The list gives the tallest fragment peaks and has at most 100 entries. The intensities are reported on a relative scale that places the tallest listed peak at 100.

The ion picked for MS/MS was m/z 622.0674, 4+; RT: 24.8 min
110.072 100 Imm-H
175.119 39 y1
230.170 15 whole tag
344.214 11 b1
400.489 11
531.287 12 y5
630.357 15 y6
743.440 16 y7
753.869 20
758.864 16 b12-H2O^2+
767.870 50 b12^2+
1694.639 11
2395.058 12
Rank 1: [+229.1629]-NIDDGTADRPYSHALVAGIDR
Match confidence: 0.90
Mods: a TMT 6/10/11-plex tag on the N-terminus
Molecular formula: C103[13C]4H170N31[15N]O36
Monoisotopic mass: 2484.2560 Da
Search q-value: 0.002
Neutral mass: 2484.240 Da
Order not shown by the fragments: I2-S12, H13-A14, A17-D20

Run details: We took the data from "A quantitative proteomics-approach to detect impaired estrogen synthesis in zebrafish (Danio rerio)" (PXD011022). Organism(s): Danio rerio. Experimental condition: material: testis; time: 21 days exposure. The proteins were cleaved with trypsin. These spectra were measured on Q Exactive.